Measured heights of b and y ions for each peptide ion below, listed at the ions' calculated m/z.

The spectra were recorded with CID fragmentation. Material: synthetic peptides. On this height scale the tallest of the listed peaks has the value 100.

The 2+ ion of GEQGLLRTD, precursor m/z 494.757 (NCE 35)
187.071 6 b2
235.092 20 y2
315.130 9 b3
372.151 4 b4
377.714 2 b7^2
391.194 25 y3
401.725 39 y7^2
428.238 32 b8^2
466.246 7 y8^2
485.235 100 b5
504.278 29 y4
598.320 13 b6
617.362 7 y5
674.383 26 y6
754.421 21 b7
802.442 7 y7
855.468 8 b8

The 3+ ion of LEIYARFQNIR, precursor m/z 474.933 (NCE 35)
243.134 15 b2
356.218 2 b3
452.759 5 y7^2
534.291 25 y8^2
590.833 100 y9^2
655.354 6 y10^2

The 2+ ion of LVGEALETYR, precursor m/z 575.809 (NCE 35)
213.160 10 b2
270.181 2 b3
338.182 5 y2
399.224 8 b4
439.230 12 y3
469.733 2 y8^2
470.261 8 b5
519.267 4 y9^2
568.273 11 y4
583.345 5 b6
681.357 24 y5
712.388 6 b7
752.394 28 y6
813.435 3 b8
881.436 4 y7
938.458 100 y8
976.499 2 b9
1037.526 2 y9

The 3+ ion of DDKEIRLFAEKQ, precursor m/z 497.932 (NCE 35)
147.076 9 y1
202.611 2 y3^2
231.061 2 b2
275.171 5 y2
359.156 5 b3
379.196 5 b6^2
404.214 5 y3
435.738 5 b7^2
446.256 9 y7^2
475.251 14 y4
488.199 27 b4
502.798 14 y8^2
509.272 2 b8^2
544.790 5 b9^2
567.319 61 y9^2
601.283 7 b5
609.312 14 b10^2
622.320 9 y5
631.367 30 y10^2
673.359 100 b11^2
688.880 9 y11^2
1017.536 5 b8
1088.573 5 b9
1217.616 9 b10

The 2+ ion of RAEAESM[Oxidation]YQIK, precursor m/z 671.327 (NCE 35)
228.146 5 b2
260.197 30 y2
357.188 24 b3
388.255 11 y3
396.171 6 b7^2
428.225 14 b4
477.703 22 b8^2
493.237 2 y8^2
541.732 32 b9^2
551.319 16 y4
557.268 73 b5
557.758 17 y9^2
593.276 4 y10^2
598.274 17 b10^2
644.300 25 b6
698.354 2 y5
785.386 27 y6
791.335 100 b7
914.429 3 y7
954.399 35 b8
985.466 23 y8
1082.457 96 b9
1114.509 4 y9
1185.546 12 y10
1195.541 81 b10

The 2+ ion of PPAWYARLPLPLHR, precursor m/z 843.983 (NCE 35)
266.150 5 b3
312.178 7 y2
421.719 4 b7^2
423.271 2 y7^2
425.262 7 y3
452.229 16 b4
478.261 4 b8^2
501.322 4 y8^2
522.315 39 y4
526.787 7 b9^2
583.329 7 b10^2
615.293 16 b5
618.372 9 y10^2
631.856 11 b11^2
635.399 5 y5
686.330 14 b6
688.398 12 b12^2
711.412 34 y11^2
732.452 71 y6
746.930 16 y12^2
756.927 25 b13^2
795.457 59 y13^2
955.515 18 b8
1001.637 7 y8
1052.568 7 b9
1072.674 14 y9
1165.652 57 b10
1235.737 2 y10
1262.704 2 b11
1375.788 30 b12
1512.847 100 b13

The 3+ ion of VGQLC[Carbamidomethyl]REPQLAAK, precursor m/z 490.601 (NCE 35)
157.097 3 b2
285.156 9 b3
289.187 1 y3
314.195 4 y6^2
398.240 4 b4
402.271 3 y4
422.211 8 b7^2
456.767 11 y8^2
470.737 2 b8^2
530.330 2 y5
534.766 2 b9^2
536.782 26 y9^2
558.270 2 b5
591.308 2 b10^2
593.324 59 y10^2
627.382 17 y6
657.353 47 y11^2
662.346 5 b12^2
685.864 100 y12^2
843.414 2 b7

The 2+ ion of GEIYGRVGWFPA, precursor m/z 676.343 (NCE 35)
300.155 7 b3
334.176 53 y3
445.238 1 y8^2
463.219 7 b4
509.759 2 b9^2
520.240 6 b5
526.769 11 y9^2
577.277 6 y5
583.311 52 y10^2
631.819 26 b11^2
647.833 12 y11^2
775.410 18 b7
832.446 20 y7
889.468 24 y8
1018.510 86 b9
1052.531 20 y9
1165.615 100 y10